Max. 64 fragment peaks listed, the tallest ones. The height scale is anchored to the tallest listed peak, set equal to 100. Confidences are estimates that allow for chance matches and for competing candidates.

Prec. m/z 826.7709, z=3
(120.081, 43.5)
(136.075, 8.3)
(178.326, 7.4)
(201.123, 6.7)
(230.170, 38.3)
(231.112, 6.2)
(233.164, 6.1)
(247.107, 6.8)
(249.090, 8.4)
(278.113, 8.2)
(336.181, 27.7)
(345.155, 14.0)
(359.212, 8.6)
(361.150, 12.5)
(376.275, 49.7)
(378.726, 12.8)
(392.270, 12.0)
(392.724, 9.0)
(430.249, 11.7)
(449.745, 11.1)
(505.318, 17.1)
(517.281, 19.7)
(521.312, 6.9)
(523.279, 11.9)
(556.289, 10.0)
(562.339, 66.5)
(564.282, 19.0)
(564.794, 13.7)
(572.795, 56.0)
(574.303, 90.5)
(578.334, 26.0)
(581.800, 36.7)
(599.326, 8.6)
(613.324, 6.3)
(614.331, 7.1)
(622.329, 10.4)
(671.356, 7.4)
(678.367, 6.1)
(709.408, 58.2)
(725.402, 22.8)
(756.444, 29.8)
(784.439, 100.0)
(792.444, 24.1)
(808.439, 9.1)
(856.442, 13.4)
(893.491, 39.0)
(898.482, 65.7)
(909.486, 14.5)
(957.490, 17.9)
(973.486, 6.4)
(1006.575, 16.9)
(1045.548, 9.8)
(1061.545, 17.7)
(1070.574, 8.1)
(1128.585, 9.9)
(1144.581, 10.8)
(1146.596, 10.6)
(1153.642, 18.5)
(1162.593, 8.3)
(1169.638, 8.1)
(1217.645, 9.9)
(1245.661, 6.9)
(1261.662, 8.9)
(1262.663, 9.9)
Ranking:
1. (+229.16)-EASGPINFTVFLTM(+31.99)FGEK(+229.16) 90%
Mass error: -0.4 ppm; Explained intensity: 52%; Bond coverage: 15 of 17; Measured neutral mass: 2477.291 Da; Residues the ladder does not order: F11-L12, T13-M14
Identified fragments:
immonium F	120.081
int(TV)	201.123
intact tag	230.170
b1	359.212
y1	376.275
b2	430.249
y2	505.318
b3	517.281
b4-H2O	556.289
y3	562.339
b4	574.303
b5	671.356
y4	709.408
a6	756.444
b6	784.439
b7	898.482
y6	973.486
b8	1045.548
b9-H2O	1128.585
b9	1146.596
b10	1245.661

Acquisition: This one is from Mus musculus. Experimental condition: strain: C57BL/6J; material: quadriceps muscle; extract: TiO2 phosphopeptide enrichment (acetyl-lysine flow-through); sex: female; mixed groups: young, aged, aged + Corylin, pooled reference. The peptides come from proteins digested with trypsin. The peptides were measured on Orbitrap Fusion Lumos.